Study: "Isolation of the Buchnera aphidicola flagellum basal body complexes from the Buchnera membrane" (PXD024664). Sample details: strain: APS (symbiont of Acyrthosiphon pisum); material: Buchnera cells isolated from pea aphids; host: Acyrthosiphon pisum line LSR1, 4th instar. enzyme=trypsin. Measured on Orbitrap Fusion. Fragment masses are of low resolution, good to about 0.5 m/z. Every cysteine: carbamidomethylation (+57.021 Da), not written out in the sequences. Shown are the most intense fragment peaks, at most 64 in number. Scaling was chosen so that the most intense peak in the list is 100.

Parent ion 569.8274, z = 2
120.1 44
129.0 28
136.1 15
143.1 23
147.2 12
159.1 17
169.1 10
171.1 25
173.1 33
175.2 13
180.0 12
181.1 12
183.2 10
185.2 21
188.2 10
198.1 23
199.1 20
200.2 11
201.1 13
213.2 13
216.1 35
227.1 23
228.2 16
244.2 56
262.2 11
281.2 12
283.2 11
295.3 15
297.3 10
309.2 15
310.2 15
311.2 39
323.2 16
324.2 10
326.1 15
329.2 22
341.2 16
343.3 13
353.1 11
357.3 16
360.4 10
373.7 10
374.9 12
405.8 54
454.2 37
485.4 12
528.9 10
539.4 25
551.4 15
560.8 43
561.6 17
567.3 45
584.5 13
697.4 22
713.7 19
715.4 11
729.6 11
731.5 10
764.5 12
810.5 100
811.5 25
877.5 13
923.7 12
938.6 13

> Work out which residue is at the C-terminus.
Lysine, i.e. K.

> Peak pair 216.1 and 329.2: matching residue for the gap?
The step is 113.1; leucine or isoleucine (L/I) has residue mass 113.1 and matches it.

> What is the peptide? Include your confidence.
QSIPEVQLPK (secure, 99%)

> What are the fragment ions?
| m/z | ion |
|---|---|
| 147.2 | y1 |
| 188.2 | a2 |
| 198.1 | b2-H2O |
| 216.1 | b2 |
| 244.2 | y2 |
| 311.2 | b3-H2O |
| 329.2 | b3 |
| 357.3 | y3 |
| 405.8 | y7^2+ |
| 485.4 | y4 |
| 560.8 | precursor-H2O^2+ |
| 584.5 | y5 |
| 764.5 | b7-H2O |
| 810.5 | y7 |
| 811.5 | y7 13C |
| 877.5 | b8-H2O |
| 923.7 | y8 |